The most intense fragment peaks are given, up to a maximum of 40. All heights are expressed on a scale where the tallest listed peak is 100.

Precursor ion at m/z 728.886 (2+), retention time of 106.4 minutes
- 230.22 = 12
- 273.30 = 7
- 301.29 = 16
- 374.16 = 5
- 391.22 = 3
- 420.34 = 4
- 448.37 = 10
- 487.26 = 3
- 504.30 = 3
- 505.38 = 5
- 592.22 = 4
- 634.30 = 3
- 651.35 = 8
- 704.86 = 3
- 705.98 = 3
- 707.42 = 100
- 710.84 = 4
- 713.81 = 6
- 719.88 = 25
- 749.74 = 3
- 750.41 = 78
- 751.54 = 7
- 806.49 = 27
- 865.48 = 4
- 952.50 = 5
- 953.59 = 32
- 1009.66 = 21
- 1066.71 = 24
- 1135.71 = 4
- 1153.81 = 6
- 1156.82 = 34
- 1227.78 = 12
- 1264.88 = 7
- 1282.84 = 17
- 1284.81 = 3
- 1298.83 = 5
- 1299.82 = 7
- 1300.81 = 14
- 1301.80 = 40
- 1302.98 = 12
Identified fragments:
273.30,a1
301.29,b1
374.16,y3-NH3
391.22,y3
420.34,a2
448.37,b2
504.30,y4
505.38,b3
592.22,b4
634.30,y5-NH3
651.35,y5
707.42,b5
719.88,parent-H2O^2+
750.41,y6
751.54,y6 isotope
806.49,b6
865.48,y7
952.50,y8
953.59,b7
1009.66,y9
1066.71,b8
1135.71,b9-H2O
1153.81,b9
1156.82,y10
1264.88,b10-H2O
1282.84,b10
Proposed sequence: (tmt)-AFGSDVFLSER
Chance of being right: 99%
Close rivals: nothing close
Modified residues: a TMT 6/10/11-plex tag on the N-terminus
Monoisotopic mass: 1455.7561 Da
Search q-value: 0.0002
From protein: Ankyrin repeat protein (PAPYR_10338, A0ABQ8U654)
Protein's organism: Paratrimastix pyriformis
Measured neutral mass: 1455.757 Da

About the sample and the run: This sample is of Paratrimastix pyriformis origin. Experimental condition: material: cells; tmt channels: differential centrifugation subcellular fractions (LOPIT). The digest was prepared with trypsin. The peptide ions were fragmented by CID; the mass spectrometer was Orbitrap Fusion. Fragment tolerance: 0.5 m/z.